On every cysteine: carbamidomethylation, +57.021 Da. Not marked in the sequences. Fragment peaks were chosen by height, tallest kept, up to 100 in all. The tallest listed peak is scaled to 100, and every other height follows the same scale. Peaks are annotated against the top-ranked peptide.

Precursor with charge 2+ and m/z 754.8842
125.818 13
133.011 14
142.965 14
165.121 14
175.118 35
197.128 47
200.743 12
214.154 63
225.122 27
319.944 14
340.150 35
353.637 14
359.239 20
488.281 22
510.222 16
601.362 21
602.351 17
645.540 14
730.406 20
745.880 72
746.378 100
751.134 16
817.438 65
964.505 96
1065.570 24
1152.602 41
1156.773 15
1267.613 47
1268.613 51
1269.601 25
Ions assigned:
mz,ion
175.118,y1+
214.154,a2+
225.122,b2-NH3+
340.150,b3-NH3+
359.239,y3+
488.281,y4+
601.362,y5+
730.406,y6+
745.880,precursor-H2O++
746.378,precursor-H2O++ iso1
817.438,y7+
964.505,y8+
1267.613,y11+
1268.613,y11+ iso1
Candidates:
1) QLDSTFSEIEAIR, almost certain
Modified residues: none
Molecular formula: C65H105N17O24
Theoretical neutral mass: 1507.7518 Da
Error: +1.3 ppm
Share of listed intensity explained: 68%
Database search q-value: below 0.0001
Precursor neutral mass: 1507.754 Da
Residues whose order the peaks leave open: Q1-L2, D3-T5, A11-I12

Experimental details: Sampled organism(s): Caenorhabditis elegans. Sample conditions: material: embryos; treatment: heat stress (26 °C); extract: GFP-Trap immunoprecipitation. The digestion used trypsin. The measurements used Orbitrap Exploris 480 as the mass spectrometer and HCD for fragmentation.